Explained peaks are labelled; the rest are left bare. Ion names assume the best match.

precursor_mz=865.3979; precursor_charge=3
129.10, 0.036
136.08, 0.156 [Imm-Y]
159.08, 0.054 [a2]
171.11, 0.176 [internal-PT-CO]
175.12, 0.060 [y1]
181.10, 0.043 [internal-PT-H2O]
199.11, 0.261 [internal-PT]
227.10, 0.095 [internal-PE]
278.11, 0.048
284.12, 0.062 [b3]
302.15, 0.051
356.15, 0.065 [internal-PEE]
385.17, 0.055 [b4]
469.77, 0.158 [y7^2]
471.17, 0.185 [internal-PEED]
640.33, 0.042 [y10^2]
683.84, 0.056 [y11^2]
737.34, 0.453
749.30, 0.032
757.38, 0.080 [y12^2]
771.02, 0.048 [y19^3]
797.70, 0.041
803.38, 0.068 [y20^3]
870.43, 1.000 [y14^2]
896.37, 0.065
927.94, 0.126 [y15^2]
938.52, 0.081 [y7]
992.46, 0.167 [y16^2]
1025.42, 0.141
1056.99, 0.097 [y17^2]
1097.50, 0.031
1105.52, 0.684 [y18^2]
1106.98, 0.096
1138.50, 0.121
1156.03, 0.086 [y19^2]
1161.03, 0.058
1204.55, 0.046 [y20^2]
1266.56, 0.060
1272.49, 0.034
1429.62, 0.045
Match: DAPTPEEDPEFSPEDIRYSMIR
Estimated probability: 0.99
PTMs: none | Elemental formula: C112H168N28O41S | Calculated mass: 2593.1642 Da | Bond coverage: 12 of 21 | Protein match: Zinc-dependent metalloprotease (Celly_1656, F0RAS4) | Location: 352-373 | Protein's organism: Cellulophaga lytica | Measured neutral mass: 2593.172 Da
Likely also present: GMIYQIEFDTEDNR (2+), giving b3 302.15, y6 749.30, y7 896.37, y8 1025.42, b9 1097.50, y9 1138.50, y10 1266.56, y11 1429.62

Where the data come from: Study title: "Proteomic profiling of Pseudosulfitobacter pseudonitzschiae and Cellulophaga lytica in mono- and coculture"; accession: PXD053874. The study's record names Cellulophaga lytica and Pseudosulfitobacter pseudonitzschiae. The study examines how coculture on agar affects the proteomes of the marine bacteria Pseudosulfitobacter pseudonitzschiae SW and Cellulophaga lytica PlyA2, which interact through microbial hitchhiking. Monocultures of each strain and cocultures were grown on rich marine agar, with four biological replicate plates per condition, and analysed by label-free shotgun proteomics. The digest was prepared with trypsin. Fragment spectra were generated by HCD and measured on Orbitrap Exploris 480.